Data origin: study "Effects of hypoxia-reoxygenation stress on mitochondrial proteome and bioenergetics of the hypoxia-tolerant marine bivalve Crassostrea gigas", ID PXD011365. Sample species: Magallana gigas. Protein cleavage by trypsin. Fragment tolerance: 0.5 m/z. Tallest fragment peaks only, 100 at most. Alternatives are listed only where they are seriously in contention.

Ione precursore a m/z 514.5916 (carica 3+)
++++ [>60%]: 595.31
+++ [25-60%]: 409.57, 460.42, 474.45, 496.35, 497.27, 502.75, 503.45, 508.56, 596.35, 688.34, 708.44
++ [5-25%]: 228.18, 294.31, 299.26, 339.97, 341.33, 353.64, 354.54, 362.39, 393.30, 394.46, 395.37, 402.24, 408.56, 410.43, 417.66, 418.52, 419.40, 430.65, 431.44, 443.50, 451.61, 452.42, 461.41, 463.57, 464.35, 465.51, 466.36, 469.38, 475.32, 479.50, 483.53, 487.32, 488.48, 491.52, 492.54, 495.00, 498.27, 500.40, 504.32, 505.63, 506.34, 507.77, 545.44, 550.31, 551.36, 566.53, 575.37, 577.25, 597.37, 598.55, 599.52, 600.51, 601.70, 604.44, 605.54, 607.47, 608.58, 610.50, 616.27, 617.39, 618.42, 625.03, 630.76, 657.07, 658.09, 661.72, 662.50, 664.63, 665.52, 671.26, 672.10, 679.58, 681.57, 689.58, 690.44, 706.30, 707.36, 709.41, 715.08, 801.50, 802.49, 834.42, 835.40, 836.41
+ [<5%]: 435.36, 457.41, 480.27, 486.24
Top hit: YYHLEQLSDVFK - 0.99
Modified residues: none
Precursor error: -2.1 ppm
Intensity explained: 29%
Backbone bonds with an ion: 6 of 11
Observed mass: 1540.753 Da
Residues the ladder does not order: H3-E5, S8-D9, F11-K12
Annotated peaks: 595.31 [y(5)], 708.44 [y(6)], 474.45 [b(7) 2+], 596.35 [y(5) isotope], 688.34 [b(5)-H2O], 417.66 [b(6) 2+], 834.42 [b(6)], 709.41 [y(6) isotope], 608.58 [y(10) 2+], 706.30 [b(5)], 575.37 [b(9) 2+], 393.30 [y(3)], 835.40 [b(6) isotope], 707.36 [b(5) isotope], 294.31 [y(2)]